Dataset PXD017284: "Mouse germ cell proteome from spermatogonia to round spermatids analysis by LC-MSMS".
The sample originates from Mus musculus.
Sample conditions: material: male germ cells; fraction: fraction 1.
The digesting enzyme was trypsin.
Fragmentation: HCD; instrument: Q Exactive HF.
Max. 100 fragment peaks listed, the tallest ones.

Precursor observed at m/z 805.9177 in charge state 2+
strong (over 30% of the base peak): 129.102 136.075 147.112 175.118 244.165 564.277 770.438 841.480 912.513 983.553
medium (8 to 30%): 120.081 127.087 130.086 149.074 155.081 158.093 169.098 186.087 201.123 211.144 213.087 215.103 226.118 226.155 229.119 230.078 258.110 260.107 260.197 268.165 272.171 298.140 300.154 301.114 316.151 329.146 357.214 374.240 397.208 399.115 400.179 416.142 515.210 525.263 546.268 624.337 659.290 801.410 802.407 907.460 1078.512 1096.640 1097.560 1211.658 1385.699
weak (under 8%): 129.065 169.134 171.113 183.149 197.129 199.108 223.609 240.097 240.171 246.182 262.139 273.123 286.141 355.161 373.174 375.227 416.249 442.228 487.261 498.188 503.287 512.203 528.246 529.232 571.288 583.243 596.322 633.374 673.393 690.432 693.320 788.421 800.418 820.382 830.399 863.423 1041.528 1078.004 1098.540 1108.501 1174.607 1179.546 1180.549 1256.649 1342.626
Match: VDNADLAAAPGLEQVK
Conf.: near certain, 99%
Modifications: none
Elemental formula: C69H115N19O25
Monoisotopic mass: 1609.8312 Da
Precursor mass error: -6.4 ppm
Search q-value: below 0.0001
Peak identities: 129.102 = y1-H2O, 130.086 = y1-NH3, 147.112 = y1, 215.103 = b2, 226.118 = int APG, 246.182 = y2, 268.165 = int PGL, 300.154 = int ADL, 301.114 = int DNA, 329.146 = b3, 357.214 = y3-NH3, 374.240 = y3, 397.208 = int PGLE, 400.179 = b4, 416.142 = int DNAD, 498.188 = b5-NH3, 503.287 = y4, 515.210 = b5, 624.337 = int PGLEQV, 673.393 = y6, 770.438 = y7, 841.480 = y8, 912.513 = y9, 983.553 = y10, 1096.640 = y11, 1211.658 = y12